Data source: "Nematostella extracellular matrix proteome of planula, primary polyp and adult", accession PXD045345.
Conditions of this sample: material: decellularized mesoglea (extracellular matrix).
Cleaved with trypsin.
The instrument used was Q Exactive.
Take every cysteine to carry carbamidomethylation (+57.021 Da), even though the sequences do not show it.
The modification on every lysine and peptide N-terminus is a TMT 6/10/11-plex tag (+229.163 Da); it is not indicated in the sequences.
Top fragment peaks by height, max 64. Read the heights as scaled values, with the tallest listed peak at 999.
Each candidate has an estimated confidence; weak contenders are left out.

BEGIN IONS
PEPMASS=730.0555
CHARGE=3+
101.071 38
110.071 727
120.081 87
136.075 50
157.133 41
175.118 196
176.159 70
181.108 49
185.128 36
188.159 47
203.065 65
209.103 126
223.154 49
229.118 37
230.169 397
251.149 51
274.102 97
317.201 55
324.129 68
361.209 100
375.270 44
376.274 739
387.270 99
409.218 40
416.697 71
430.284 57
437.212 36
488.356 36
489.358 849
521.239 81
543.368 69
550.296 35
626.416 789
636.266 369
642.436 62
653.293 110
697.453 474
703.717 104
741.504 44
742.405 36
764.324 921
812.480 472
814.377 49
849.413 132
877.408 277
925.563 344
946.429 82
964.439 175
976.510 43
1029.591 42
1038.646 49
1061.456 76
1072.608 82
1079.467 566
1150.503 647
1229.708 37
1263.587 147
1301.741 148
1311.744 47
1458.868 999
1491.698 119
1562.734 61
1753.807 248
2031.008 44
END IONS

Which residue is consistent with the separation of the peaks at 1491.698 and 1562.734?
The gap comes to 71.036. The residue that fits is alanine (A), residue mass 71.037.

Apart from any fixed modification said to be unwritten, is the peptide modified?
No modification to report.

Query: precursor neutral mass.
Evaluating 3 × (m/z − 1.00728) gives 2187.145 Da.

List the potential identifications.
MCDQISDAILDAHLK [99%]

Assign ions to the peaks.
101.071,imm. Q
110.071,imm. H
157.133,internal-AI-CO
181.108,internal-AH-CO
185.128,internal-AI
203.065,internal-SD
209.103,internal-AH
223.154,internal-HL-CO
229.118,internal-LD
230.169,tag ion
251.149,internal-HL
274.102,internal-SDA
324.129,internal-DAH
361.209,b1
376.274,y1
437.212,internal-LDAH
489.358,y2
521.239,b2
626.416,y3
636.266,b3
697.453,y4
764.324,b4
812.480,y5
849.413,a5
877.408,b5
925.563,y6
946.429,b6-H2O
964.439,b6
1038.646,y7
1061.456,b7-H2O
1079.467,b7
1150.503,b8
1263.587,b9
1311.744,y10
1491.698,b11
1562.734,b12

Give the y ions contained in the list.
y1, y2, y3, y4, y5, y6, y7 and y10.

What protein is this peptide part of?
S-adenosylmethionine synthase (NEMVEDRAFT_v1g237177, A7SEP5), residues 46 to 60; it is shared, with other genes numbering 1.